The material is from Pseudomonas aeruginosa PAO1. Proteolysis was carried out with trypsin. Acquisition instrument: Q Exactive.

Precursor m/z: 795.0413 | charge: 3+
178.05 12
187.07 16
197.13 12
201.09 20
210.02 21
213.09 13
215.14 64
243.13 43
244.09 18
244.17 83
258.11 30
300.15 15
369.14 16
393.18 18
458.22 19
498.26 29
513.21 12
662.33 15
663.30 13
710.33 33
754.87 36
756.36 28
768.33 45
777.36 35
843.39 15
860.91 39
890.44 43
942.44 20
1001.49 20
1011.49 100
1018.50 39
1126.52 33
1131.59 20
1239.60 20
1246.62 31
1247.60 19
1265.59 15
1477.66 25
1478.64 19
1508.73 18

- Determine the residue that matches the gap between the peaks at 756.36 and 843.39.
  Subtraction gives 87.03, which matches the residue mass of serine (S) (87.03).

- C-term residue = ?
  That is lysine (K).

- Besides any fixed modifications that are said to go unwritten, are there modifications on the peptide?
  No modification to report.

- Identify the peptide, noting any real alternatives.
  1) IEGEAYPDPTALDPASPYHDPK (99%)

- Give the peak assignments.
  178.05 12 unassigned
187.07 16 int. EG
197.13 12 unassigned
201.09 20 int. EA
210.02 21 unassigned
213.09 13 int. PD
215.14 64 a2
243.13 43 b2
244.09 18 unassigned
244.17 83 y2
258.11 30 int. GEA
300.15 15 b3
369.14 16 unassigned
393.18 18 unassigned
458.22 19 unassigned
498.26 29 int. PTALD
513.21 12 int. PYHD
662.33 15 unassigned
663.30 13 b6
710.33 33 unassigned
754.87 36 y14++
756.36 28 y6
768.33 45 unassigned
777.36 35 unassigned
843.39 15 y7
860.91 39 y16++
890.44 43 unassigned
942.44 20 y17++
1001.49 20 unassigned
1011.49 100 y9
1018.50 39 unassigned
1126.52 33 y10
1131.59 20 unassigned
1239.60 20 y11
1246.62 31 unassigned
1247.60 19 unassigned
1265.59 15 unassigned
1477.66 25 unassigned
1478.64 19 unassigned
1508.73 18 y14
Likely co-fragmented peptide: LTQDLQLDADSLEK, charge 2, m/z 794.91; its peaks: b4 458.22, y6 662.33, y7 777.36, y8 890.44, y9 1018.50, y10 1131.59, y11 1246.62